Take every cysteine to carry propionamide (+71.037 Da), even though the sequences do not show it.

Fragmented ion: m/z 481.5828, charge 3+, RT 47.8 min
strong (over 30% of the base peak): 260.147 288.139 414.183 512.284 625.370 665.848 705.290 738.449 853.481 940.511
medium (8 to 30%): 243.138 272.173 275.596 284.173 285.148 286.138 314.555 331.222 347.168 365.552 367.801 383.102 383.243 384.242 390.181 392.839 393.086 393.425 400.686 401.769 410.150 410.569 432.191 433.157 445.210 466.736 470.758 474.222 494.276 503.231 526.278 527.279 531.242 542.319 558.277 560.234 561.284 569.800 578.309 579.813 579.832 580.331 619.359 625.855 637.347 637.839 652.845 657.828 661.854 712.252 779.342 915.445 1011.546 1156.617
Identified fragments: 512.284 is y4+, 625.370 is y5+, 940.511 is y8+, 738.449 is y6+, 705.290 is b7+, 288.139 is b2+, 853.481 is y7+, 260.147 is a2+, 414.183 is b4-H2O+, 284.173 is y2+, 494.276 is y4-H2O+, 578.309 is y11++, 470.758 is y8++, 432.191 is b4+, 1011.546 is y9+, 503.231 is b5+, 383.243 is y3+, 569.800 is y11-NH3++
Proposed peptides: {"CLGSASDLLEVHK": "confident"}
Mods: only the fixed ones
Elemental formula: C61H103N17O21S
Calculated monoisotopic mass: 1441.7235 Da
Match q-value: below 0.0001
Observed mass: 1441.727 Da
Specificity: one end was not made by the enzyme
Order not fixed by the main ion series: C1-L2, G3-S4, H12-K13

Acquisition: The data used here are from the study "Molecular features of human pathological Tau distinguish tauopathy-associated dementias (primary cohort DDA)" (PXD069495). Sampled organism(s): Homo sapiens. Recorded for this sample: material: cerebral cortex; clinical group: chronic traumatic encephalopathy; extract: sarkosyl-insoluble fraction. Proteolysis: trypsin. The instrument in this experiment was timsTOF Pro.